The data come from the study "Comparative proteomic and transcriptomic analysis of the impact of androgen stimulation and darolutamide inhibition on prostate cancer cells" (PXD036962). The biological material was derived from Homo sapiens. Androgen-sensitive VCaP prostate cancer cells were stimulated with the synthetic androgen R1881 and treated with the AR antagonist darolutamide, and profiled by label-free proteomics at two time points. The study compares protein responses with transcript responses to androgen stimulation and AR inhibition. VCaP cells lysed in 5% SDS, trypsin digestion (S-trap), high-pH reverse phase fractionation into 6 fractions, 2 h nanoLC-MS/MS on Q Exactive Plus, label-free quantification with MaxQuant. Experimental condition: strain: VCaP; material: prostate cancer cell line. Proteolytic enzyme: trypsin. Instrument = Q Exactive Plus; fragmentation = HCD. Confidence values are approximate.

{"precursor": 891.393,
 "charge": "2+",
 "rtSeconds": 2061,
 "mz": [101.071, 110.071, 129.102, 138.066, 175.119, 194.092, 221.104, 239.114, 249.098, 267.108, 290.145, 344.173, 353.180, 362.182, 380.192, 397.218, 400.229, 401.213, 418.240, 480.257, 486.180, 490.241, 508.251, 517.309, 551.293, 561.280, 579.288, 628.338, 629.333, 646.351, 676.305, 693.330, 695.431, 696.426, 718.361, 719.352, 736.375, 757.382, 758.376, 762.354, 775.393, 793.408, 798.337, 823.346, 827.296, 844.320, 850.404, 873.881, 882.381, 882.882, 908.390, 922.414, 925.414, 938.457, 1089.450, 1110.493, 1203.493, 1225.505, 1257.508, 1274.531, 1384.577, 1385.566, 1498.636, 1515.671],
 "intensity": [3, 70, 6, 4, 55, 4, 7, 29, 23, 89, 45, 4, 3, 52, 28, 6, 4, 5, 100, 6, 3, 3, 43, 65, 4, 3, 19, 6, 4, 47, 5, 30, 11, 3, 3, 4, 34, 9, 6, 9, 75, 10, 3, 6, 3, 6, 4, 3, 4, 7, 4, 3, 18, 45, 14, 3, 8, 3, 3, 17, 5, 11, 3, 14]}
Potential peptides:
1. VSPSDADSTVSEESSER	0.90
Calculated mass: 1780.7599 Da
Matched intensity: 8%
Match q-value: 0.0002
Observed mass: 1780.771 Da
Residues the ladder does not order: V1-S2, S4-A6, S8-T9, S11-E16
Fragment annotation: {"y_1": 175.119, "p-NH3++": 882.882, "y_7": 823.346, "p-H2O++": 882.381, "y_10": 1110.493, "y_15++": 798.337, "y_14": 1498.636, "b_4-H2O": 353.180, "y_11": 1225.505, "y_8": 922.414}